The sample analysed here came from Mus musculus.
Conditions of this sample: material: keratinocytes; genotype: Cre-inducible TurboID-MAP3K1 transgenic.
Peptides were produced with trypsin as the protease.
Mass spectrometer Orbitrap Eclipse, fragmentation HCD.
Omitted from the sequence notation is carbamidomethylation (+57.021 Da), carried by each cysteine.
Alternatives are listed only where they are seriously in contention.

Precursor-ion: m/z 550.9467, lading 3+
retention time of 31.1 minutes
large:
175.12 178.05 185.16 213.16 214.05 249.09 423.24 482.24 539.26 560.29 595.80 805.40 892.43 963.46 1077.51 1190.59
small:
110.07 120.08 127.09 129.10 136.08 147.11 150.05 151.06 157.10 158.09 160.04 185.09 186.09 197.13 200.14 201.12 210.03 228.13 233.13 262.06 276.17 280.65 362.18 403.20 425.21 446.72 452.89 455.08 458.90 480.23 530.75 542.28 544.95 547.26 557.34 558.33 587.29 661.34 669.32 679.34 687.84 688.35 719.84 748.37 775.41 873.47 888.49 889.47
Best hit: LVTM(ox)LNASGSTHFTR
How sure: 0.99
Modifications: oxidation on M4; Elemental formula: C70H115N21O23S; Precursor mass error: -0.8 ppm; Explained intensity: 71%; Cleavages seen: 13 of 14; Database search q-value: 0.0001; Protein match: Mitogen-activated protein kinase kinase kinase 1 (Map3k1, P53349); Location: 833-847; Species: Mus musculus; Precursor neutral mass: 1649.818 Da
Peak assignments:
m/z 110.07: Imm-H
m/z 120.08: Imm-F
m/z 158.09: y1-NH3
m/z 175.12: y1
m/z 185.16: a2
m/z 186.09: int(NA)
m/z 200.14: int(LN-CO)
m/z 201.12: int(VT)
m/z 213.16: b2
m/z 228.13: int(LN)
m/z 249.09: int(TM(ox))
m/z 276.17: y2
m/z 280.65: y4++
m/z 362.18: int(TM(ox)L)
m/z 403.20: y7++
m/z 423.24: y3
m/z 446.72: y8++
m/z 480.23: y13+++
m/z 482.24: y9++
m/z 530.75: y10-NH3++
m/z 539.26: y10++
m/z 542.28: y4-H2O
m/z 544.95: precursor-H2O+++
m/z 560.29: y4
m/z 587.29: y11-NH3++
m/z 595.80: y11++
m/z 661.34: y5
m/z 669.32: y12++
m/z 679.34: b13-H2O++
m/z 687.84: y13-CH4SO++
m/z 719.84: y13++
m/z 748.37: y6
m/z 805.40: y7
m/z 892.43: y8
m/z 963.46: y9
m/z 1077.51: y10
m/z 1190.59: y11